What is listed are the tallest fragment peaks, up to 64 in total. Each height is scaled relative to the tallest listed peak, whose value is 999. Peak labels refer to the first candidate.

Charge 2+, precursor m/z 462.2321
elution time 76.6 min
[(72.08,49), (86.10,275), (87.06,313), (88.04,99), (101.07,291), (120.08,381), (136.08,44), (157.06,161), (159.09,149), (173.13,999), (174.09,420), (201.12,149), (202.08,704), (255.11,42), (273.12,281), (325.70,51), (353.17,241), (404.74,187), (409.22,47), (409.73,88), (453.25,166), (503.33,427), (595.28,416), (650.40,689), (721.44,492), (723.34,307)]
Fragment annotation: 86.10 -> immonium L/I | 101.07 -> immonium Q | 120.08 -> immonium F | 173.13 -> a2 | 201.12 -> b2 | 353.17 -> y6-H2O++ | 409.22 -> y3 | 595.28 -> y5 | 723.34 -> y6
Possible sequences:
- SLQGEFSR | fairly confident
Elemental formula: C39H62N12O14; Calculated monoisotopic mass: 922.4508 Da; Mass error: -1.3 ppm; Matched intensity: 42%; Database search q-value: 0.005; Source protein: tRNA modification GTPase MnmE (mnmE, P0A175); Residues: 147-154; Neutral mass: 922.450 Da

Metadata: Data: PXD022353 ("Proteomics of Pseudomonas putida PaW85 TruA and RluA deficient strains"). The specimen is from Pseudomonas putida KT2440. The sample: strain: PaW85 (KT2440 isogenic); material: whole cells; genotype: truA deletion; medium: M9 glucose + casamino acids; time: mid-log phase. The peptides come from proteins digested with trypsin. The instrument used was LTQ Orbitrap XL.